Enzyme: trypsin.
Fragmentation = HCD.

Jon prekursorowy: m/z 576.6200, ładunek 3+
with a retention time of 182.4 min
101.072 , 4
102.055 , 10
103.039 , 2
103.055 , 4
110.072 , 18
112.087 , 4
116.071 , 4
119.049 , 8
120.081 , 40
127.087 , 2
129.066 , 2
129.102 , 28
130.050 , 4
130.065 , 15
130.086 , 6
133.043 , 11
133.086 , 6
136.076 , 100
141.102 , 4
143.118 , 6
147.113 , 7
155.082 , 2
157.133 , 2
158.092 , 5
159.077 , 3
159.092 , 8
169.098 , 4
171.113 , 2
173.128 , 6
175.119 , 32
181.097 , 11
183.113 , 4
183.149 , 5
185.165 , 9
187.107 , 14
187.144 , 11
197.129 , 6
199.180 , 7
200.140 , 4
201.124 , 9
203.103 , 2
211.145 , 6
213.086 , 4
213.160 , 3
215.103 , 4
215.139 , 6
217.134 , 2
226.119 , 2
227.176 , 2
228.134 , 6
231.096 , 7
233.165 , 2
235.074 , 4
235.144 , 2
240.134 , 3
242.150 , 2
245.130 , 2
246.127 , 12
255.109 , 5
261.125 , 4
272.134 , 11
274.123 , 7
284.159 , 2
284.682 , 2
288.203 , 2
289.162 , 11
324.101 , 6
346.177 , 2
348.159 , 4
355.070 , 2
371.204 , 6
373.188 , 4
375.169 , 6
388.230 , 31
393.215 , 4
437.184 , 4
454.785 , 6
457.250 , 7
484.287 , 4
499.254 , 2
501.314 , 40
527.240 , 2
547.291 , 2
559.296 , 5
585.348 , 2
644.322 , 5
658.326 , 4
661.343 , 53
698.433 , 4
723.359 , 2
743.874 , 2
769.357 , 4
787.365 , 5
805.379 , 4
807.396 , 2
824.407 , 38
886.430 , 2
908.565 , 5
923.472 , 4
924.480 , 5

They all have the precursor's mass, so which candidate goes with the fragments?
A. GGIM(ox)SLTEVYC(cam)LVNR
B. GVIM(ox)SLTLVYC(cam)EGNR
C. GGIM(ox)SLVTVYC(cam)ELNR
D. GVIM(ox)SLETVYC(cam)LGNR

GGIM(ox)SLTEVYC(cam)LVNR, candidate A.

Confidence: confident, 99%
Marked peaks: E immonium = 102.055, R-NH3 immonium = 112.087, C(cam) immonium = 133.043, Y immonium = 136.076, int. GI-CO = 143.118, y1-NH3 = 158.092, int. GI = 171.113, int. SL-CO = 173.128, y1 = 175.119, int. SL-H2O = 183.113, int. LV-CO = 185.165, int. LT-CO = 187.144, int. LT-H2O = 197.129, a3 = 200.140, int. SL = 201.124, int. TE-CO = 203.103, int. TE-H2O = 213.086, int. LV = 213.160, int. LT = 215.139, b3 = 228.134, int. TE = 231.096, int. M(ox)S = 235.074, int. C(cam)L-CO = 246.127, int. IM(ox) = 261.125, y2-NH3 = 272.134, int. C(cam)L = 274.123, y2 = 289.162, int. YC(cam) = 324.101, int. IM(ox)S = 348.159, y3-NH3 = 371.204, int. C(cam)LV = 373.188, b4 = 375.169, y3 = 388.230, int. YC(cam)L = 437.184, y4-NH3 = 484.287, y4 = 501.314, y5-NH3 = 644.322, b7-H2O = 658.326, y5 = 661.343, b8-H2O = 787.365, b8 = 805.379, y6 = 824.407, b9-H2O = 886.430, y7 = 923.472, y7 iso1 = 924.480